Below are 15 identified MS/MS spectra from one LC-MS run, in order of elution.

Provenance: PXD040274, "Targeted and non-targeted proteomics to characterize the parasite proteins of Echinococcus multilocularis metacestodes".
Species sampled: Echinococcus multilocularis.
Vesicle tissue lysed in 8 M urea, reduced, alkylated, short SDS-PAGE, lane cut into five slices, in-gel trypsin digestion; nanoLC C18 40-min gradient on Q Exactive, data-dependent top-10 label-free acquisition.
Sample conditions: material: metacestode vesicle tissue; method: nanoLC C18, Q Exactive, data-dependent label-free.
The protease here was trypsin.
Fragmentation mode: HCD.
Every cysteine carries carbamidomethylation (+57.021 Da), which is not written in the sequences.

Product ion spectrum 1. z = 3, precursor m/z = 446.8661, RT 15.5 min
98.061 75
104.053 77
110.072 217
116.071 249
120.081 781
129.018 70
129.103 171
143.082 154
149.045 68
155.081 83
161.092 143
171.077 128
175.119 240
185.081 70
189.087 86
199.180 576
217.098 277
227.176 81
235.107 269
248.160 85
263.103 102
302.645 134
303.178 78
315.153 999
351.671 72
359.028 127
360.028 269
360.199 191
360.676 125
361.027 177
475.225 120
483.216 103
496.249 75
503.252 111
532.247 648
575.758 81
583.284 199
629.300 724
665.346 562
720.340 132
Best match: STANGGMHSSFSR
Confidence: confident
Residues the ladder does not order: S1-T2, A3-N4, G5-M7, S10-S12
Labelled peaks:
* 104.053 = M immonium
* 110.072 = H immonium
* 120.081 = F immonium
* 161.092 = a2
* 171.077 = b2-H2O
* 175.119 = y1
* 189.087 = b2
* 351.671 = y6-H2O 2+
* 360.676 = y6 2+
* 483.216 = y9 2+
* 496.249 = y4
* 575.758 = y11 2+
* 583.284 = y5
* 720.340 = y6
Probably mixed in: FDPGDNAR, 2+, precursor 446.20. Ions: b2 263.103, y3 360.199, y4 475.225, y5 532.247, y6 629.300

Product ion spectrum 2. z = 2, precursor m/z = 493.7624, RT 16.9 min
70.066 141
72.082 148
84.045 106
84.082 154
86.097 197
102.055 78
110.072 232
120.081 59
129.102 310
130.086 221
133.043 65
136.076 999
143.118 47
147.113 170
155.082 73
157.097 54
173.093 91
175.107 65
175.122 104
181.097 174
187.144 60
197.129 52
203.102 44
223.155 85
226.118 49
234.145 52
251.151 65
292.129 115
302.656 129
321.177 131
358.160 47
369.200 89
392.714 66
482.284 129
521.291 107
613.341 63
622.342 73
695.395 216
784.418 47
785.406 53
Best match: YQNVLGHR
Confidence: confident
Residues the ladder does not order: Y1-Q2, N3-V4, G6-R8
Labelled peaks:
* 72.082 = V immonium
* 84.045 = Q-NH3 immonium
* 86.097 = L/I immonium
* 110.072 = H immonium
* 136.076 = Y immonium
* 292.129 = b2
* 369.200 = y3
* 482.284 = y4
* 695.395 = y6
Probably mixed in: EAYTSISSK, 2+, precursor 493.25. Ions: y1 147.113, y2 234.145, y3 321.177, y5 521.291, y6 622.342, y7 785.406

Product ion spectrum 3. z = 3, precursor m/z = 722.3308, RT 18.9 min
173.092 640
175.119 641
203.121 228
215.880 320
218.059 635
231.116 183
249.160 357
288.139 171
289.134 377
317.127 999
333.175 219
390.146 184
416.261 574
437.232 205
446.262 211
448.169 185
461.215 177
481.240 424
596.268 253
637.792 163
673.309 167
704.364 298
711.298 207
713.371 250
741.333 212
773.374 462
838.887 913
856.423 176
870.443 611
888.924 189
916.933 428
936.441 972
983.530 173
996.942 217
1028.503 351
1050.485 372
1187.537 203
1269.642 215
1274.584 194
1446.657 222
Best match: TACGVMVTASHNPKDDNGYK
Confidence: confident
Residues the ladder does not order: T1-A2, P13-K14, N17-K20
Labelled peaks:
* 173.092 = b2
* 203.121 = VM-CO internal
* 218.059 = CG internal
* 231.116 = VM internal
* 288.139 = GVM internal
* 317.127 = CGV internal
* 390.146 = b4
* 448.169 = CGVM internal
* 481.240 = y4
* 596.268 = y5
* 637.792 = y11 2+
* 673.309 = y12 2+
* 711.298 = y6
* 773.374 = y14 2+
* 838.887 = y15 2+
* 916.933 = y17 2+
* 936.441 = y8
* 996.942 = y18 2+
* 1050.485 = y9
* 1187.537 = y10
* 1274.584 = y11
* 1446.657 = y13

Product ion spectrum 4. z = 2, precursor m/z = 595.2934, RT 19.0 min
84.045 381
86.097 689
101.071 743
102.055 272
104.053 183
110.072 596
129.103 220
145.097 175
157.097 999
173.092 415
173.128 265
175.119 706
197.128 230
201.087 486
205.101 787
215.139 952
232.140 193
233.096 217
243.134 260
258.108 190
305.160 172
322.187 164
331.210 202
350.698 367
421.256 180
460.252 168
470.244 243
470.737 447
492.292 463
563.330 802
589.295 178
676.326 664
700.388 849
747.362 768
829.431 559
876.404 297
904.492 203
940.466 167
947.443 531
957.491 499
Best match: TMQEHAAVFR
Confidence: confident
Residues the ladder does not order: T1-M2
Labelled peaks:
* 84.045 = E-H2O immonium
* 101.071 = Q immonium
* 102.055 = E immonium
* 104.053 = M immonium
* 110.072 = H immonium
* 175.119 = y1
* 205.101 = a2
* 233.096 = b2
* 258.108 = QE internal
* 305.160 = y2-NH3
* 322.187 = y2
* 350.698 = y6 2+
* 421.256 = y3
* 470.244 = y8-H2O 2+
* 470.737 = y8-NH3 2+
* 492.292 = y4
* 563.330 = y5
* 700.388 = y6
* 829.431 = y7
* 940.466 = y8-NH3
* 957.491 = y8

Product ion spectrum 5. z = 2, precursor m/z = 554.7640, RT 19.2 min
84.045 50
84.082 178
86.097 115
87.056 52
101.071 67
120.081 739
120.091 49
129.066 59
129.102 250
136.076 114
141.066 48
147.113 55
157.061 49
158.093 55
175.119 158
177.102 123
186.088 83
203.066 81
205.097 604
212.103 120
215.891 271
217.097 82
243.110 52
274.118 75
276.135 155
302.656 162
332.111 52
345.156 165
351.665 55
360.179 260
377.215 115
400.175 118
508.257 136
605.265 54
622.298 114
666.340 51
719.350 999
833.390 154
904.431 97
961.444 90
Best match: FGANPNMTTR
Confidence: confident
Residues the ladder does not order: none
Labelled peaks:
* 87.056 = N immonium
* 101.071 = GA-CO internal
* 120.081 = F immonium
* 129.066 = GA internal
* 158.093 = y1-NH3
* 175.119 = y1
* 177.102 = a2
* 186.088 = AN internal
* 205.097 = b2
* 212.103 = NP internal
* 243.110 = GAN internal
* 276.135 = b3
* 351.665 = y6-NH3 2+
* 360.179 = y6 2+
* 377.215 = y3
* 508.257 = y4
* 622.298 = y5
* 719.350 = y6
* 833.390 = y7
* 904.431 = y8
* 961.444 = y9

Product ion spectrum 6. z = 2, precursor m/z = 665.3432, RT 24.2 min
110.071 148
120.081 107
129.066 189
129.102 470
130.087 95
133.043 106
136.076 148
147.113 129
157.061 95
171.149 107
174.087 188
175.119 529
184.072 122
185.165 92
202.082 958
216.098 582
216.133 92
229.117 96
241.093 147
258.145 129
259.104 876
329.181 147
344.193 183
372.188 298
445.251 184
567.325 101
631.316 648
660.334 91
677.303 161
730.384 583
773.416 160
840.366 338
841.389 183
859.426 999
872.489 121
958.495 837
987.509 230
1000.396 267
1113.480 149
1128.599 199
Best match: NSGLVEVGENGVR
Confidence: confident
Residues the ladder does not order: N1-S2, G8-E9, N10-V12
Labelled peaks:
* 174.087 = a2
* 175.119 = y1
* 184.072 = b2-H2O
* 202.082 = b2
* 229.117 = VE internal
* 241.093 = b3-H2O
* 258.145 = SGL internal
* 259.104 = b3
* 344.193 = a4
* 372.188 = b4
* 445.251 = y4
* 631.316 = y6
* 730.384 = y7
* 859.426 = y8
* 958.495 = y9
* 1128.599 = y11

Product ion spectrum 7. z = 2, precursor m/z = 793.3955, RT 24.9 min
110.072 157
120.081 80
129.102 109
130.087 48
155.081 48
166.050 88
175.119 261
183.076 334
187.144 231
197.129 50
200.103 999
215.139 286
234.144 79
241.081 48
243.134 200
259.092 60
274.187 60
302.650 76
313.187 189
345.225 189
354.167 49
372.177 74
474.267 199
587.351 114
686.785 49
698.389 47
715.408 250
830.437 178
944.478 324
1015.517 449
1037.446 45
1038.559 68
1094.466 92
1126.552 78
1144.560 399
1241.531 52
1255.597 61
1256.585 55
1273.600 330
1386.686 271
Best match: AQLEEANDQIEAVR
Confidence: confident
Residues the ladder does not order: A1-Q2
Labelled peaks:
* 175.119 = y1
* 183.076 = b2-NH3
* 200.103 = b2
* 215.139 = LE-CO internal
* 241.081 = EE-H2O internal
* 243.134 = LE internal
* 259.092 = EE internal
* 274.187 = y2
* 313.187 = b3
* 345.225 = y3
* 354.167 = LEE-H2O internal
* 372.177 = LEE internal
* 474.267 = y4
* 587.351 = y5
* 698.389 = y6-NH3
* 715.408 = y6
* 830.437 = y7
* 944.478 = y8
* 1015.517 = y9
* 1126.552 = y10-H2O
* 1144.560 = y10
* 1255.597 = y11-H2O
* 1256.585 = y11-NH3
* 1273.600 = y11
* 1386.686 = y12

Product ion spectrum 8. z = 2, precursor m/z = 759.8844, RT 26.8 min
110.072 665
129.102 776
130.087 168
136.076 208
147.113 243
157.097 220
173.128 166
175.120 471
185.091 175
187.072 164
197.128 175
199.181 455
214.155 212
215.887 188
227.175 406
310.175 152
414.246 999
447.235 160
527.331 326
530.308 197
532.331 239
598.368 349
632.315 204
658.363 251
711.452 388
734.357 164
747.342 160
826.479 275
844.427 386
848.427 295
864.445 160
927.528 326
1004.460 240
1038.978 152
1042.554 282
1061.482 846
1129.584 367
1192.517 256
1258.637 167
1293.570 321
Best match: ADTTSDTDLALPAAR with an M+1 precursor
Confidence: fairly confident
Residues the ladder does not order: A1-D2, P12-A14
Labelled peaks:
* 175.120 = y1
* 187.072 = b2
* 414.246 = y4
* 527.331 = y5
* 598.368 = y6
* 711.452 = y7
* 826.479 = y8
* 927.528 = y9
* 1042.554 = y10
* 1129.584 = y11

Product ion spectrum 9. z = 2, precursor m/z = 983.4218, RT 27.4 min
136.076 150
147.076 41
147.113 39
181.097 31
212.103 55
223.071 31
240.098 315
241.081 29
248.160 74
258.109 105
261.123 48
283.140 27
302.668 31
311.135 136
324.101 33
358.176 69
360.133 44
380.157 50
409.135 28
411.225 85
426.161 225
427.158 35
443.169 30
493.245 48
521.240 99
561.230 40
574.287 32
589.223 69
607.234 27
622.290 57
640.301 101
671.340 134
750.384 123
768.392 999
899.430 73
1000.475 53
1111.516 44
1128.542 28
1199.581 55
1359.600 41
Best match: EQADYCAQTMPPYYTK
Confidence: confident
Residues the ladder does not order: E1-Q2, A3-Y5
Labelled peaks:
* 136.076 = Y immonium
* 147.113 = y1
* 240.098 = b2-H2O
* 241.081 = b2-NH3
* 248.160 = y2
* 258.109 = b2
* 261.123 = PY internal
* 311.135 = b3-H2O
* 324.101 = YC internal
* 358.176 = PPY internal
* 360.133 = CAQ internal
* 411.225 = y3
* 426.161 = b4-H2O
* 521.240 = PPYY internal
* 574.287 = y4
* 589.223 = b5-H2O
* 607.234 = b5
* 622.290 = PPYYT internal
* 671.340 = y5
* 750.384 = y6-H2O
* 768.392 = y6
* 899.430 = y7
* 1000.475 = y8
* 1111.516 = y9-NH3
* 1128.542 = y9
* 1199.581 = y10
* 1359.600 = y11

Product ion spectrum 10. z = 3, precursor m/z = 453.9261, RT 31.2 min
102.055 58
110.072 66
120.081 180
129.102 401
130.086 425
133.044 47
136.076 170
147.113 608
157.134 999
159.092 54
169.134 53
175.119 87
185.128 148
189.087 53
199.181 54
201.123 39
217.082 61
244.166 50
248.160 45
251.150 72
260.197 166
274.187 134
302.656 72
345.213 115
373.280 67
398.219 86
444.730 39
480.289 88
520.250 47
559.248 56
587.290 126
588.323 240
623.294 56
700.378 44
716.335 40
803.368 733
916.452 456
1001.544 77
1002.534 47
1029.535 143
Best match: ALSEFRAPDIIK
Confidence: fairly confident
Residues the ladder does not order: A1-L2, S3-E4, F5-D9
Labelled peaks:
* 102.055 = E immonium
* 120.081 = F immonium
* 129.102 = y1-H2O
* 130.086 = y1-NH3
* 147.113 = y1
* 157.134 = a2
* 185.128 = b2
* 189.087 = SE-CO internal
* 201.123 = LS internal
* 217.082 = SE internal
* 244.166 = a3
* 260.197 = y2
* 373.280 = y3
* 480.289 = y8 2+
* 520.250 = SEFR internal
* 588.323 = y10 2+

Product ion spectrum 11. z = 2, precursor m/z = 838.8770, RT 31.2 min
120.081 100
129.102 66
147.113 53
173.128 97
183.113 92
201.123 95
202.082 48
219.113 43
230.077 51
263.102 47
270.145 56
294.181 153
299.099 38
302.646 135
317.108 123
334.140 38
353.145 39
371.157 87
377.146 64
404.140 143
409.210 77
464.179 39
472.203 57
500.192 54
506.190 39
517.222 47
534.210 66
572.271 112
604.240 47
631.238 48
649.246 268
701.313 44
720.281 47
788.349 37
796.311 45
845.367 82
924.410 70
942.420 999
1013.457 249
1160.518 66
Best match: ISSNDFAPGSEYDFK
Confidence: confident
Residues the ladder does not order: I1-S2, S3-D5
Labelled peaks:
* 120.081 = F immonium
* 129.102 = y1-H2O
* 147.113 = y1
* 173.128 = a2
* 183.113 = b2-H2O
* 201.123 = b2
* 202.082 = SN internal
* 219.113 = FA internal
* 230.077 = ND internal
* 263.102 = DF internal
* 270.145 = b3-H2O
* 294.181 = y2
* 299.099 = SND-H2O internal
* 317.108 = SND internal
* 334.140 = DFA internal
* 371.157 = PGSE internal
* 377.146 = NDF internal
* 404.140 = SSND internal
* 409.210 = y3
* 464.179 = SNDF internal
* 517.222 = b5
* 572.271 = y4
* 649.246 = PGSEYD internal
* 701.313 = y5
* 788.349 = y6
* 845.367 = y7
* 924.410 = y8-H2O
* 942.420 = y8
* 1013.457 = y9
* 1160.518 = y10

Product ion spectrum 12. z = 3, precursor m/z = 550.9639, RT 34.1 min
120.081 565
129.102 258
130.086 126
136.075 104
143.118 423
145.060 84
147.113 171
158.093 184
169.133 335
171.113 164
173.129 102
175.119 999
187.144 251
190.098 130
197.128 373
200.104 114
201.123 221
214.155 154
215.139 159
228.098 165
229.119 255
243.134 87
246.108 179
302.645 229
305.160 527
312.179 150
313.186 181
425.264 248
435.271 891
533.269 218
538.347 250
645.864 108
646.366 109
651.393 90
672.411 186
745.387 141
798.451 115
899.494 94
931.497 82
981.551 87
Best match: QLGIEETDNLLLHR
Confidence: fairly confident
Residues the ladder does not order: Q1-E6, T7-L10
Labelled peaks:
* 158.093 = y1-NH3
* 175.119 = y1
* 214.155 = a2
* 312.179 = y2
* 425.264 = y3
* 538.347 = y4
* 981.551 = y8

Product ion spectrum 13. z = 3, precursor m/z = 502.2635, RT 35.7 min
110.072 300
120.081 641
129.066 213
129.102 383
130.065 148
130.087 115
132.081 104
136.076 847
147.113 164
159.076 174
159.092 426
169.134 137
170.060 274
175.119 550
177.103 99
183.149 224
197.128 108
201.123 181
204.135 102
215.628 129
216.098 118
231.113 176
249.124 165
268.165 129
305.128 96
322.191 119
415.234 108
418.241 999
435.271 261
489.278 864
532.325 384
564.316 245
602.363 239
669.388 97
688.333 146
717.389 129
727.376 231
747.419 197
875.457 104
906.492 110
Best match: GASPLGFGTDLAGSVR
Confidence: confident
Residues the ladder does not order: G1-A2, P4-F7, G8-T9, G13-V15
Labelled peaks:
* 120.081 = F immonium
* 129.066 = b2
* 175.119 = y1
* 216.098 = b3
* 268.165 = PLG internal
* 415.234 = PLGF internal
* 418.241 = y4
* 489.278 = y5
* 602.363 = y6
* 717.389 = y7
* 875.457 = y9

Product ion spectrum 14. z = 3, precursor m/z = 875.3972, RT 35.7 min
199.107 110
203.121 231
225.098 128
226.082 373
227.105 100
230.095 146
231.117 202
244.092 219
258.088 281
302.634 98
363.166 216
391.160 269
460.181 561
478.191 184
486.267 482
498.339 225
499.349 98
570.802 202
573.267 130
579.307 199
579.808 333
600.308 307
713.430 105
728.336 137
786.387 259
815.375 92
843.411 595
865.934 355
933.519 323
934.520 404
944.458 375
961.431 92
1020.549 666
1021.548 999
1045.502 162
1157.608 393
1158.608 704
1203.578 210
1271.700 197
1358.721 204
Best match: VMTSSPTPCPESFGTTTGWNPVDR
Confidence: fairly confident
Residues the ladder does not order: V1-M2, T3-F13, G14-T15, P21-R24
Labelled peaks:
* 203.121 = a2
* 231.117 = b2
* 486.267 = y4
* 600.308 = y5
* 786.387 = y6
* 843.411 = y7
* 944.458 = y8
* 1045.502 = y9
* 1203.578 = y11

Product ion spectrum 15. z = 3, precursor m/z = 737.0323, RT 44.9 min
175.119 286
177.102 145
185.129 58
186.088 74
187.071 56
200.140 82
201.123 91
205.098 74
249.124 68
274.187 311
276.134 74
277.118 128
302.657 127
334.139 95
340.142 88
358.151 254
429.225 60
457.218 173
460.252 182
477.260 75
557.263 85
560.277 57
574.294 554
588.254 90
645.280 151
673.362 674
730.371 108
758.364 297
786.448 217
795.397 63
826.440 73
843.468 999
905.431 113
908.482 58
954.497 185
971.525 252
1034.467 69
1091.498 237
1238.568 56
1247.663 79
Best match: GYHVMGIFEGFQGLVNGEVR
Confidence: confident
Residues the ladder does not order: G1-H3, G17-E18
Labelled peaks:
* 175.119 = y1
* 177.102 = GF-CO internal
* 186.088 = QG internal
* 187.071 = EG internal
* 205.098 = GF internal
* 249.124 = FE-CO internal
* 274.187 = y2
* 276.134 = FQ internal
* 277.118 = FE internal
* 334.139 = FEG internal
* 340.142 = b3-H2O
* 358.151 = b3
* 429.225 = a4
* 457.218 = b4
* 460.252 = y4
* 477.260 = y9-H2O 2+
* 557.263 = y5-NH3
* 574.294 = y5
* 588.254 = b5
* 645.280 = b6
* 673.362 = y6
* 730.371 = a7
* 758.364 = b7
* 786.448 = y7
* 826.440 = y8-NH3
* 843.468 = y8
* 905.431 = b8
* 954.497 = y9-NH3
* 971.525 = y9
* 1034.467 = b9
* 1091.498 = b10
* 1238.568 = b11